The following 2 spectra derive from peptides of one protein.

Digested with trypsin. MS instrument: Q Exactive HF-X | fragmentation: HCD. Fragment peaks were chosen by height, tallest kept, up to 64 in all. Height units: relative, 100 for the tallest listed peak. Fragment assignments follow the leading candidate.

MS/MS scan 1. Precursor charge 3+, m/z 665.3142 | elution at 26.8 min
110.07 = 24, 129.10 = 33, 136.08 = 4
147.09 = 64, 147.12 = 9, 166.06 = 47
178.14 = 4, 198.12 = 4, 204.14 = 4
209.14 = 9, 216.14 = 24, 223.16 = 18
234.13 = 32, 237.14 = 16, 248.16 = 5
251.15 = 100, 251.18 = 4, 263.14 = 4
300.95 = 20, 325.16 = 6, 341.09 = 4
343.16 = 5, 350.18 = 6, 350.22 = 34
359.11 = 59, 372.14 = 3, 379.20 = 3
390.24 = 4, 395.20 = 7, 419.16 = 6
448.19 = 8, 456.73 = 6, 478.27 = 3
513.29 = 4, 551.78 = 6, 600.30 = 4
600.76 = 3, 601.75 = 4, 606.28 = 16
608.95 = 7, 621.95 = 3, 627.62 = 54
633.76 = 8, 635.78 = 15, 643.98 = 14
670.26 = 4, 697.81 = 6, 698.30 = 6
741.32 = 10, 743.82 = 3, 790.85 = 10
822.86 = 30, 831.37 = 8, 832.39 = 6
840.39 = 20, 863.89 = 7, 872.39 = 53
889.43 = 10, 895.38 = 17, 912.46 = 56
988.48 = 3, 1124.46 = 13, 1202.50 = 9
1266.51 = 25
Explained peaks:
147.12  y1 +K
248.16  y2 +T
395.20  y3 +M[Oxidation]
670.26  y5 +C[Carbamidomethyl]D
895.38  y7 +PQ
448.19  y7²⁺
1266.51  y10 +PNC[Carbamidomethyl]
633.76  y10²⁺
697.81  y11²⁺ +K
741.32  y12²⁺ +S
822.86  y13²⁺ +Y
872.39  y14²⁺ +V
627.62  y15³⁺ +H
251.15  b2 +IH
350.22  b3 +V
513.29  b4 +Y
129.10  y1-H2O
831.37  y7-CH4SO
601.75  y10-CH4SO²⁺
790.85  y13-CH4SO²⁺
840.39  y14-CH4SO²⁺
223.16  a2
643.98  prec-CH4SO³⁺
350.18  internal VYS
372.14  internal PNC[Carbamidomethyl]
379.20  internal YSK
478.27  internal VYSK
110.07  imm. H
136.08  imm. Y
Shortlist: {"IHVYSKPNC[Carbamidomethyl]PQC[Carbamidomethyl]DM[Oxidation]TK": 0.99}

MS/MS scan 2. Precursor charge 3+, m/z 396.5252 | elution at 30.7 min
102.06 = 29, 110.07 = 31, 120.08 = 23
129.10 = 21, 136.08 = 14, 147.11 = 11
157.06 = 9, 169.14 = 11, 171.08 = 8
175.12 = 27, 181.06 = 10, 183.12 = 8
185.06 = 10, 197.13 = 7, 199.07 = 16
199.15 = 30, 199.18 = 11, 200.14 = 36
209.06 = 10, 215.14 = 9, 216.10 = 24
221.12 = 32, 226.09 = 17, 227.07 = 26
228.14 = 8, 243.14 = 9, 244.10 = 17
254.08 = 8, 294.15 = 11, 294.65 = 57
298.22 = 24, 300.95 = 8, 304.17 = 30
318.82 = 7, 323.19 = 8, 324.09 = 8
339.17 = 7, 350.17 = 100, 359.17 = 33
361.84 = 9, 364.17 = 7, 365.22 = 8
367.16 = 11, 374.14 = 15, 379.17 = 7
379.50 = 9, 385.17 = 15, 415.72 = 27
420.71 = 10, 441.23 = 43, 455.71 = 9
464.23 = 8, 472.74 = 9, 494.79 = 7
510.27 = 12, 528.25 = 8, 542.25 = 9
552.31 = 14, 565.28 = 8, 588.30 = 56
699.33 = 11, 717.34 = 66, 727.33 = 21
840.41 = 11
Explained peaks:
175.12  y1 +R
304.17  y2 +E
441.23  y3 +H
221.12  y3²⁺
588.30  y4 +F
294.65  y4²⁺
717.34  y5 +E
359.17  y5²⁺
415.72  y6²⁺ +I
472.74  y7²⁺ +N
244.10  b2 +NE
699.33  y5-H2O
350.17  y5-H2O²⁺
464.23  y7-NH3²⁺
528.25  y8-H2O²⁺
226.09  b2-H2O
227.07  b2-NH3
216.10  a2
200.14  internal NI-CO
215.14  internal IE-CO
228.14  internal NI
243.14  internal IE
102.06  imm. E
110.07  imm. H
120.08  imm. F
Shortlist: {"NENIEFHER": 0.99}

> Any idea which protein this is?
NrdH-redoxin (CKN69_03925, A0A2R7ZU28, Carnobacterium divergens).

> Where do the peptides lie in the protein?
IHVYSKPNCPQCDMTK (4-19), NENIEFHER (24-32).

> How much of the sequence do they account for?
32% of the sequence (25 out of 77 residues).